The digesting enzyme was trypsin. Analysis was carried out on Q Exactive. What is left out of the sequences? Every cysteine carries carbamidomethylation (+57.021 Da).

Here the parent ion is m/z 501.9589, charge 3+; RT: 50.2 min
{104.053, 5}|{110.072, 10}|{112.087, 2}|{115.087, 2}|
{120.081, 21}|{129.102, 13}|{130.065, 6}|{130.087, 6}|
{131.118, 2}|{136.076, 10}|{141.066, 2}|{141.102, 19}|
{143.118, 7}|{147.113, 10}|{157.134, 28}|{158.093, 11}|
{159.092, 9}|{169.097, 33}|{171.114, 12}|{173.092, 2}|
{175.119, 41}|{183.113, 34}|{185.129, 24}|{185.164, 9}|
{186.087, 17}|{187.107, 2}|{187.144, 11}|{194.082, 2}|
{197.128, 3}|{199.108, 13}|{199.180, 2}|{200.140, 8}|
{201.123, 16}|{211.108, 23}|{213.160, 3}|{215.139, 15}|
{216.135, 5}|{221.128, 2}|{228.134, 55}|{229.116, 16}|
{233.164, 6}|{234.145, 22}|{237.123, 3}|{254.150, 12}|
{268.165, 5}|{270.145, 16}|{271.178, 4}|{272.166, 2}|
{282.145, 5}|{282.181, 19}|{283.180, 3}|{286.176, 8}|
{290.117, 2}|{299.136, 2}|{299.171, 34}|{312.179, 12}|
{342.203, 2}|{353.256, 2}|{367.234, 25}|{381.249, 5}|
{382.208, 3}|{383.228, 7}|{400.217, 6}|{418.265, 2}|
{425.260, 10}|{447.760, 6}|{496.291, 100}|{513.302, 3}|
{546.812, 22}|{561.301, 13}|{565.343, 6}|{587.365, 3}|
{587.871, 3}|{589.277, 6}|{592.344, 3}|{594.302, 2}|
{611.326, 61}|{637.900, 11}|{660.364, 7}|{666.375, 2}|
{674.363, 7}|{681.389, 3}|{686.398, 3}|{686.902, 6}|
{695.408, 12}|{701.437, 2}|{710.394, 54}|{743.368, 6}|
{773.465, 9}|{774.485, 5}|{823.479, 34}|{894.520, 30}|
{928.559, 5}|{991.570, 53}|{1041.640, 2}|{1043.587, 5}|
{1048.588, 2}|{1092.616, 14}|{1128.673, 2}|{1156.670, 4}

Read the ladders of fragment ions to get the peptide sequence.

The 3+ precursor ion, m/z 501.9589, has neutral mass 1502.855 Da.

y ladder (C-terminus first), start = water + proton (19.018):
y1 175.119: +156.101 = R
y2 312.179: +137.060 = H
y3 425.260: +113.081 = L/I
y? 611.326: +186.066 = maybe W, or A + D, or E + G; order not shown
y? 710.394: +99.068 = V
y? 823.479: +113.085 = L/I
y? 894.520: +71.041 = A
y? 991.570: +97.050 = P
y? 1092.616: +101.046 = T
Final y -> MH+: 411.25 = an unresolved gap

We read the b series from the N-terminus, starting from a proton (1.007):
b2 228.134: +227.127 = maybe A + R, or L/I + N, or Q + V; order not shown
b3 299.171: +71.037 = A
b5 513.302: +214.131 = maybe L/I + T; order not shown
b7 681.389: +168.087 = maybe A + P; order not shown

The complement of y 1092.616 lies 113.08 from b 299.171: L/I

Partial sequence: [gap 227.127]ALTPALV[gap 186.066]LHR. Leu and Ile weigh the same, so both are written L.

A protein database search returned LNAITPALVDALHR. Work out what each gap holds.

- LN: calculated 227.127, observed 227.127
- DA: calculated 186.064, observed 186.066
Whole peptide: calculated 1502.857 Da, measured 1502.855.

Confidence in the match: 0.99
Interpreted peaks:
y5 611.326
b2 228.134
y6 710.394
y9 991.570
y1 175.119
y7 823.479
b3 299.171
internal PA 169.097
y8 894.520
internal AI-CO 157.134
internal AI 185.129
b2-NH3 211.108
y10 2+ 546.812
internal PA-CO 141.102
internal PAL 282.181
internal NA 186.087
internal TPA 270.145
internal IT 215.139
y10 1092.616
internal TP 199.108
internal TP-CO 171.114
y2 312.179
internal IT-CO 187.144
y1-NH3 158.093
y3 425.260
immonium H 110.072
internal LV-CO 185.164
a2 200.140
internal AIT 286.176
internal AITP 383.228
y8 2+ 447.760
internal NAIT 400.217
b3-NH3 282.145
internal PALV 381.249
internal AIT-H2O 268.165
a3 271.178
internal IT-H2O 197.128
b7 681.389
b6-H2O 592.344
b5 513.302
internal LV 213.160
y5-NH3 594.302
immonium R-NH3 112.087